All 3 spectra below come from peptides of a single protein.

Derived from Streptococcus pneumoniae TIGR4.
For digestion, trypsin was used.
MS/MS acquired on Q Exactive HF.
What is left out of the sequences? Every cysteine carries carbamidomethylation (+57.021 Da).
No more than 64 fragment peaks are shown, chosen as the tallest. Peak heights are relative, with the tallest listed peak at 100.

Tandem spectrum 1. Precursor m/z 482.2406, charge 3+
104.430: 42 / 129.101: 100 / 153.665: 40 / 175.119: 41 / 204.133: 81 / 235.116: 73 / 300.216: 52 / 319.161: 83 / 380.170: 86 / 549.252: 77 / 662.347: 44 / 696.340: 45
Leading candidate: HPYINASLTEDGK (prob. 99%)
Fragment annotation: y2 204.13, y3 319.16, y5 549.25, y6 662.35, b2 235.12, b6 696.34, y1-H2O 129.10, b3-H2O 380.17

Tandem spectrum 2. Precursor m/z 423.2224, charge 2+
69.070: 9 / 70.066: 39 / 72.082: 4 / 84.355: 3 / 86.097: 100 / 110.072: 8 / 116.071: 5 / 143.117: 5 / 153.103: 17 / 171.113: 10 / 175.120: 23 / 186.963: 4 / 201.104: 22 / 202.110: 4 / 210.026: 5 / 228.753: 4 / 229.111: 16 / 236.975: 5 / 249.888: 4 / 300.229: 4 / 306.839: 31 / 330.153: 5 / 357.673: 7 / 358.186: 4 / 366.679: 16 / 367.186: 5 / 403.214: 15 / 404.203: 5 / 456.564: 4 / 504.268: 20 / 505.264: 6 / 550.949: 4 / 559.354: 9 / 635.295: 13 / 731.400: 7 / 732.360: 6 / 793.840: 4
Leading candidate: IPMTPMR (prob. 99%)
Fragment annotation: y1 175.12, y3 403.21, y4 504.27, y5 635.30, y6 732.36, y6^2+ 366.68, y6-H2O^2+ 357.67, immonium P 70.07, immonium L/I 86.10

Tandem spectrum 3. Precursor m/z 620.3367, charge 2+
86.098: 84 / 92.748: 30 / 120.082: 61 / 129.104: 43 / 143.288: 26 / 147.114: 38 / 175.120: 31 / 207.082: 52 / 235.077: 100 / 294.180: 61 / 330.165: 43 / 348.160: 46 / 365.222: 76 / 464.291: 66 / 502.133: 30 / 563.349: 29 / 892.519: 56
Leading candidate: M[Oxidation]SLSELVVAFK (prob. 99%)
Fragment annotation: y1 147.11, y2 294.18, y3 365.22, y4 464.29, y8 892.52, b2 235.08, b3 348.16, y1-H2O 129.10, a2 207.08, immonium L/I 86.10, immonium F 120.08

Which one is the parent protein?
Acetoin dehydrogenase complex, E2 component, dihydrolipoamide acetyltransferase (SP_1162, A0A0H2UQ85).

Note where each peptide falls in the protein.
IPMTPMR (121-127), HPYINASLTEDGK (191-203), MSLSELVVAFK (234-244).

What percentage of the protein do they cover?
They cover 9% of the protein, 31 of its 347 residues.